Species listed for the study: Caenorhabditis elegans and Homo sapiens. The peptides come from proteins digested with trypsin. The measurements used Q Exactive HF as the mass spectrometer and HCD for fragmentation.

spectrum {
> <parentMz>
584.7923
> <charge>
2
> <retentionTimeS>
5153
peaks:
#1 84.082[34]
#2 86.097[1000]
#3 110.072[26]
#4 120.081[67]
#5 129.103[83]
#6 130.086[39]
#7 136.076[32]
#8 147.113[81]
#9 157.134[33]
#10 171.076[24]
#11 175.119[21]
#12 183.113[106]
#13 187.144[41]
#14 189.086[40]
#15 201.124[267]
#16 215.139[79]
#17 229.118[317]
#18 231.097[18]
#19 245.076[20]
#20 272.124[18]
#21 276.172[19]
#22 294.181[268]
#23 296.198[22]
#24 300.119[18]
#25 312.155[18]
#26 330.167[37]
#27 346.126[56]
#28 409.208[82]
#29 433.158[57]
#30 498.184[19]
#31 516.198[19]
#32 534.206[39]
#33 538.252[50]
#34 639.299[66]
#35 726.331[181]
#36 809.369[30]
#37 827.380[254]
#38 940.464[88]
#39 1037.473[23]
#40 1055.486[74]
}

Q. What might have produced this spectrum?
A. LDITSTEDFK
Reliability: near certain, 99%
Other possibilities: none close

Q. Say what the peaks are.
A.
- immonium K-NH3, 84.082
- immonium L/I, 86.097
- immonium F, 120.081
- y1-H2O, 129.103
- y1-NH3, 130.086
- y1, 147.113
- internal TS-H2O, 171.076
- internal IT-CO, 187.144
- internal TS, 189.086
- a2, 201.124
- internal IT, 215.139
- b2, 229.118
- internal TE, 231.097
- internal ED, 245.076
- y2-H2O, 276.172
- y2, 294.181
- internal DIT-H2O, 312.155
- internal DIT, 330.167
- internal TED, 346.126
- y3, 409.208
- internal STED, 433.158
- y4, 538.252
- y5, 639.299
- y6, 726.331
- y7-H2O, 809.369
- y7, 827.380
- y8, 940.464
- y9-H2O, 1037.473
- y9, 1055.486

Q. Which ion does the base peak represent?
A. Peak m/z 86.097 -> immonium L/I: the immonium ion of leucine or isoleucine.